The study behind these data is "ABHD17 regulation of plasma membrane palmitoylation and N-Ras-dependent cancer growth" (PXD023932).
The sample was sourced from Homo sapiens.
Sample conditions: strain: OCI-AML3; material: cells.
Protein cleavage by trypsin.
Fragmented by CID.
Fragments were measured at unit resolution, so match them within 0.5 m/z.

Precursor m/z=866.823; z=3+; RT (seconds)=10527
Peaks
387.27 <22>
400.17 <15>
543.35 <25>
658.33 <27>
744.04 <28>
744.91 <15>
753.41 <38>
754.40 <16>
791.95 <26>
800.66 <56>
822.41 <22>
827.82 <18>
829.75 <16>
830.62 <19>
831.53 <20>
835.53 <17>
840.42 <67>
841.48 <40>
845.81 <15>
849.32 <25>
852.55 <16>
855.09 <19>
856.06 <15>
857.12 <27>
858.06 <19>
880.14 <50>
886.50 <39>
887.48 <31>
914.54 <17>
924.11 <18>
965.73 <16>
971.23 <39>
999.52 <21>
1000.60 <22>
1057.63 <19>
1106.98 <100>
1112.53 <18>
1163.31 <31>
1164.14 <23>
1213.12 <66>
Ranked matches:
#1 (tmt)-AVGPAQSPPTFGFLLDIDGVLVR - 90%
Matched intensity: 68%; Bond coverage: 12 of 22; Source protein: Haloacid dehalogenase-like hydrolase domain-containing 5 (HDHD5, Q9BXW7); Residues: 37-59; Taxon: Homo sapiens; Cleavage: one end was not made by the enzyme; Residues the ladder does not order: A1-V2, G3-Q6, P9-F13, D16-I17, G19-V20
Fragment matches:
y3: 387.27
y5: 543.35
y6: 658.33
y8: 886.50
y9: 999.52
y10: 1112.53
y15++: 831.53
y16++: 880.14
b2: 400.17
b6: 753.41
b7: 840.42
b13++: 744.04
b14++: 800.66
b15++: 857.12
b17++: 971.23
b20++: 1106.98
b21++: 1163.31
b22++: 1213.12
b7-H2O or y15-H2O++: 822.41
b16++ or y17-H2O++: 914.54
b7 isotope: 841.48